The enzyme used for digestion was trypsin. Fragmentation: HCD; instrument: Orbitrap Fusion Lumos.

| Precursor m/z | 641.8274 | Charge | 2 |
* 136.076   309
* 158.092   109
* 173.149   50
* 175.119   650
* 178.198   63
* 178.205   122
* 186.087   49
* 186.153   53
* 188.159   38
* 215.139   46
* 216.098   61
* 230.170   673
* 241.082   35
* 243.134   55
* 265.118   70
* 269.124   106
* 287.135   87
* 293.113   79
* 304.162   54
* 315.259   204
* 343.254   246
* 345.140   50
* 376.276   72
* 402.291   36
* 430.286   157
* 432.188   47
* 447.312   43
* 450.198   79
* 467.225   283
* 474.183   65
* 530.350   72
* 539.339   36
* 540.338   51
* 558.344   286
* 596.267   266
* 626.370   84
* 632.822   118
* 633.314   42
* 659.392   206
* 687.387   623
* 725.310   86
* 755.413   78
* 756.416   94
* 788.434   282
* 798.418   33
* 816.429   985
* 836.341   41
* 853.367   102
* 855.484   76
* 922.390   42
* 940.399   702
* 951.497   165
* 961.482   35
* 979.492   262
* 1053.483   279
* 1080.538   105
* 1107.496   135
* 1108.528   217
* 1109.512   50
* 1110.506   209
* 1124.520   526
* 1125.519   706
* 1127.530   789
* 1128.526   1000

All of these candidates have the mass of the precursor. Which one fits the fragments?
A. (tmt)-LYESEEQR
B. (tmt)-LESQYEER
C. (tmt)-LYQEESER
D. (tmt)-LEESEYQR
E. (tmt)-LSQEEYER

Best fit: E
Matching the b and y ions to the spectrum gives 4 for A, 8 for B, 6 for C, 4 for D and 14 for E.

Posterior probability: 99%
Annotation: {"136.076": "imm Y", "158.092": "y1-17", "175.119": "y1", "216.098": "int SQ", "230.170": "whole tag", "265.118": "int EY-28", "287.135": "y2-17", "293.113": "int EY", "304.162": "y2", "315.259": "a1", "343.254": "b1", "345.140": "int SQE", "402.291": "a2", "430.286": "b2", "450.198": "y3-17", "467.225": "y3", "474.183": "int SQEE", "530.350": "a3", "540.338": "b3-18", "558.344": "b3", "596.267": "y4", "632.822": "precursor-18^2", "633.314": "precursor-17^2", "659.392": "a4", "687.387": "b4", "725.310": "y5", "788.434": "a5", "798.418": "b5-18", "816.429": "b5", "836.341": "y6-17", "853.367": "y6", "922.390": "y7-18", "940.399": "y7", "951.497": "a6", "961.482": "b6-18", "979.492": "b6", "1080.538": "a7", "1108.528": "b7"}